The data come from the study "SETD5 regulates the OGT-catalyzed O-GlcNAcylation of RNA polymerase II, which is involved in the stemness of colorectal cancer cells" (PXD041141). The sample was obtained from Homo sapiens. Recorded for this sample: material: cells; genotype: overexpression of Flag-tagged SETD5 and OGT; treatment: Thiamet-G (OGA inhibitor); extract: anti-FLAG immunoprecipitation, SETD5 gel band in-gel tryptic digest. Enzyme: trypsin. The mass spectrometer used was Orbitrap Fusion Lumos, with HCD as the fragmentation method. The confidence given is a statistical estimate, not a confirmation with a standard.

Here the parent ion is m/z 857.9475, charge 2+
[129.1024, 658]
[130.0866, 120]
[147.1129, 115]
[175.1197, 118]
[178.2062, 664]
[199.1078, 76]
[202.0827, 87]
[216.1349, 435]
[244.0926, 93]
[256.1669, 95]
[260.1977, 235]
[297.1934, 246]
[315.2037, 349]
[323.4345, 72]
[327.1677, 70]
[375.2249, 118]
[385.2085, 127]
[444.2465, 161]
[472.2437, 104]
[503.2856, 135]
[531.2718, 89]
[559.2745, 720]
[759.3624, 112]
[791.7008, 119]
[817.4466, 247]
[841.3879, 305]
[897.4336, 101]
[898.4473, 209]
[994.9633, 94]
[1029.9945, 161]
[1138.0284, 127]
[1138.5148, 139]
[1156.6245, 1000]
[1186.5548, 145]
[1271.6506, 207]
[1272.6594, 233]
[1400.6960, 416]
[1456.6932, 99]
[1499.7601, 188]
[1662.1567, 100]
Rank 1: SKVEDPEINSIQDIK
Match confidence: 99%
Calculated mass: 1713.8785 Da | Error: +1.1 ppm | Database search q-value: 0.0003 | Source protein: Protein RRP5 homolog (PDCD11, Q14690) | Location: 1308-1322 | Order not shown by the fragments: S1-K2, P6-I8, N9-I11
Interpreted peaks:
129.1024 y1-H2O
130.0866 y1-NH3
147.1129 y1
199.1078 b2-NH3
202.0827 int. NS
216.1349 b2
244.0926 int. QD
260.1977 y2
297.1934 b3-H2O
315.2037 b3
375.2249 y3
444.2465 b4
472.2437 int. KVED
503.2856 y4
559.2745 b5
817.4466 y7
898.4473 b8
1156.6245 y10
1271.6506 y11
1272.6594 y11 M+1
1400.6960 y12
1499.7601 y13